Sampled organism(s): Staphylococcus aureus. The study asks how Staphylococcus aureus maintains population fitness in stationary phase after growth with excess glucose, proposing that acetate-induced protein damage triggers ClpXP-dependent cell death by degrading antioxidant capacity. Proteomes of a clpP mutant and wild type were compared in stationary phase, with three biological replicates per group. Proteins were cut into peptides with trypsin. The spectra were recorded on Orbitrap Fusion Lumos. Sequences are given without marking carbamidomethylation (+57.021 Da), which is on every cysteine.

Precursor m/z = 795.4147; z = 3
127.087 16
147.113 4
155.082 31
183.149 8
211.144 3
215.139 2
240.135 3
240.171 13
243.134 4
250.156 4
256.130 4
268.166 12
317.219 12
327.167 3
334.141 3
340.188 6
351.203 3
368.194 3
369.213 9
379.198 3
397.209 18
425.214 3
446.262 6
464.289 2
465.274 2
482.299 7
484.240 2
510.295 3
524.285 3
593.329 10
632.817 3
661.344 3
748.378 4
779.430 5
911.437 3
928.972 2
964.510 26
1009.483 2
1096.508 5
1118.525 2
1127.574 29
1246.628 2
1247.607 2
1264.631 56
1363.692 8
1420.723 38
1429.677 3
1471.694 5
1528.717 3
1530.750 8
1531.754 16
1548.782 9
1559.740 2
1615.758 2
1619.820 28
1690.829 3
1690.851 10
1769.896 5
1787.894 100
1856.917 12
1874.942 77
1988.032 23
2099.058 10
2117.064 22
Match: GPIEISPAAQGVHYGQSVFEGLK
Confidence: high, 99%
Close rivals: none found
Mods: none | Precursor error: +2.1 ppm | Explained intensity: 92% | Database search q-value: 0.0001 | Taxon: Staphylococcus aureus | Neutral mass: 2383.222 Da | Stretches of unproven order: G1-P2, G15-Q16, S17-V18, G21-L22
Assigned peaks: y1 = 147.113 | y3 = 317.219 | y4 = 446.262 | y5 = 593.329 | y7 = 779.430 | y10 = 1127.574 | y11 = 1264.631 | y11++ = 632.817 | y12 = 1363.692 | y14 = 1548.782 | y15 = 1619.820 | y16 = 1690.851 | y17 = 1787.894 | y18 = 1874.942 | y19 = 1988.032 | y20 = 2117.064 | b2 = 155.082 | b3 = 268.166 | b4 = 397.209 | b5 = 510.295 | b10 = 964.510 | b14 = 1420.723 | y11-H2O = 1246.628 | y11-NH3 = 1247.607 | y14-NH3 = 1531.754 | y17-H2O = 1769.896 | y18-H2O = 1856.917 | y18-H2O++ = 928.972 | y20-H2O = 2099.058 | b3-H2O = 250.156 | b4-H2O = 379.198 | a2 = 127.087 | a3 = 240.171 | a4 = 369.213 | a5 = 482.299 | int PI-CO = 183.149 | int PI = 211.144 | int IE-CO = 215.139 | int PAA = 240.135 | int IE = 243.134 | int SPA = 256.130 | int SPAA = 327.167 | int FEG = 334.141 | int PIE = 340.188 | int PAAQ = 368.194 | int PAAQG = 425.214 | int PAAQGV = 524.285